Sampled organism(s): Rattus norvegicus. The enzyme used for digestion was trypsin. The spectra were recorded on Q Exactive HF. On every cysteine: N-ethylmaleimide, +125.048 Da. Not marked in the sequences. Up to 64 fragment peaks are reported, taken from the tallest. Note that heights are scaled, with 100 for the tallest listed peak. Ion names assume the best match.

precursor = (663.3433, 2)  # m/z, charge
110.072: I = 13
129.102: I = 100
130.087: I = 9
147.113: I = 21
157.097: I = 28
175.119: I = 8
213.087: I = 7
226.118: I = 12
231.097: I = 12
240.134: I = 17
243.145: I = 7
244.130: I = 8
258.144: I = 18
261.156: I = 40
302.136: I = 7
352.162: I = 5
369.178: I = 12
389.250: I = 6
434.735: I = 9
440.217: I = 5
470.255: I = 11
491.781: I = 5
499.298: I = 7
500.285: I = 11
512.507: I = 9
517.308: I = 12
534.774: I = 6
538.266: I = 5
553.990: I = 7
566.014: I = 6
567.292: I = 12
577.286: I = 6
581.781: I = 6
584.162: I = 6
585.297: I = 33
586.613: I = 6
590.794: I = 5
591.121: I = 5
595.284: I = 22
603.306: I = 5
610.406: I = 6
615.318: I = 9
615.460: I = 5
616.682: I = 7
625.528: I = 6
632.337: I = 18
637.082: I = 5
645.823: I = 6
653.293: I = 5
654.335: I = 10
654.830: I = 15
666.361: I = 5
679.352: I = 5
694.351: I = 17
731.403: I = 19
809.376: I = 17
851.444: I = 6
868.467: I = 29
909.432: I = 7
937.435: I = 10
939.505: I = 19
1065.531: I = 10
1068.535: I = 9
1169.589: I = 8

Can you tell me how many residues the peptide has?
12 residues.

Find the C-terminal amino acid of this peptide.
K (lysine).

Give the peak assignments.
- y1 +K, 147.11
- y2 +N, 261.16
- y3 +K, 389.25
- y4 +Q, 517.31
- y5 +D, 632.34
- y6 +V, 731.40
- y7 +H, 868.47
- y7^2+, 434.74
- y8 +A, 939.51
- y8^2+, 470.26
- y9 +E, 1068.54
- y9^2+, 534.77
- y10 +T, 1169.59
- y10^2+, 585.30
- b2 +GV, 157.10
- b3 +T, 258.14
- b6 +EAH, 595.28
- b7 +V, 694.35
- b8 +D, 809.38
- b9 +Q, 937.44
- b10 +K, 1065.53
- y1-17, 130.09
- y2-18, 243.15
- y2-17, 244.13
- y4-18, 499.30
- y4-17, 500.29
- y7-17, 851.44
- b3-18, 240.13
- b4-18, 369.18
- b5-18, 440.22
- b11-17^2+, 581.78
- a2, 129.10
- parent-18^2+, 654.34
- parent-17^2+, 654.83
- int. TE-18, 213.09
- int. TE, 231.10
- int. TEA, 302.14
- int. HVD, 352.16
- imm(H), 110.07

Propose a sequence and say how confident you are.
1. GVTEAHVDQKNK (99%)

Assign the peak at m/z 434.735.
m/z 434.735 is assigned as y7^2+, that is, the last 7 residues (HVDQKNK), charge 2+.

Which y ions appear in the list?
y1, y2, y3, y4, y5, y6, y7, y8, y9 and y10.

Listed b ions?
b2, b3, b6, b7, b8, b9 and b10.